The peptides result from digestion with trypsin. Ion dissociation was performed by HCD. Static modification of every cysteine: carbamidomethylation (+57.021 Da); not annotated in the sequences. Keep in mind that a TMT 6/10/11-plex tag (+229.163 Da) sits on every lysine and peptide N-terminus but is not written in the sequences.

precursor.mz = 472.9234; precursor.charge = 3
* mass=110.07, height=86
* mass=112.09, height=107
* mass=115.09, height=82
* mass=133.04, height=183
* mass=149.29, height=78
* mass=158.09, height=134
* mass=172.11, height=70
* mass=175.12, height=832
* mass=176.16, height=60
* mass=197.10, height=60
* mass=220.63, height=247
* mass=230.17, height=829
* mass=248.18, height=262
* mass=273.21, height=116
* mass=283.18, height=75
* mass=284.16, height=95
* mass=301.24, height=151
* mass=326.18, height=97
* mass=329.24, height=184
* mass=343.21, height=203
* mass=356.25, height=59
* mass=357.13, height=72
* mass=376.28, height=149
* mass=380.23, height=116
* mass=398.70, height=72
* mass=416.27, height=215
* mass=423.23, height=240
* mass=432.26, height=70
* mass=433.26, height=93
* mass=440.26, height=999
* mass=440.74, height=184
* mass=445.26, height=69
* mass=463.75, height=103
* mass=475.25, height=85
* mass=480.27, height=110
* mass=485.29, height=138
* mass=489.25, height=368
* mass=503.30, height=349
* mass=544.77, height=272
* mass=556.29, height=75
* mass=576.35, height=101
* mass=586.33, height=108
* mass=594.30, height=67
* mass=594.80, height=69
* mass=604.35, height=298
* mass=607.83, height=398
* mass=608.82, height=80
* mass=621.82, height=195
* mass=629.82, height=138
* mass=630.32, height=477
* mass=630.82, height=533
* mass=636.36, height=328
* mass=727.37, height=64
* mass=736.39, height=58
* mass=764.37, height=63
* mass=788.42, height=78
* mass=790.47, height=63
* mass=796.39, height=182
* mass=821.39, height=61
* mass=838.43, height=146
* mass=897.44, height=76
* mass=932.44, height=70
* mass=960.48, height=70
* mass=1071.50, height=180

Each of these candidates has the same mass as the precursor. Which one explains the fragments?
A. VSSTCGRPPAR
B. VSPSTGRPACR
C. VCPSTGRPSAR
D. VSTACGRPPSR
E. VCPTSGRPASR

It's A: VSSTCGRPPAR. Matches among the b and y ions: 14 for A, 5 for B, 5 for C, 5 for D and 5 for E.

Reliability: secure, 99%
Peak labels: 440.26 = y4, 175.12 = y1, 230.17 = whole tag, 489.25 = b7^2+, 503.30 = b3, 636.36 = y6-NH3, 604.35 = b4, 544.77 = y10^2+, 220.63 = y4^2+, 423.23 = y4-NH3, 416.27 = b2, 343.21 = y3, 621.82 = b10^2+, 329.24 = b1, 133.04 = Imm-C(cam), 796.39 = y7-NH3, 1071.50 = y10-NH3, 301.24 = a1, 485.29 = b3-H2O, 158.09 = y1-NH3, 112.09 = Imm-R-NH3, 576.35 = a4, 326.18 = y3-NH3, 897.44 = y8-NH3, 398.70 = y7-NH3^2+, 172.11 = y3^2+, 960.48 = b7-NH3, 764.37 = b5, 821.39 = b6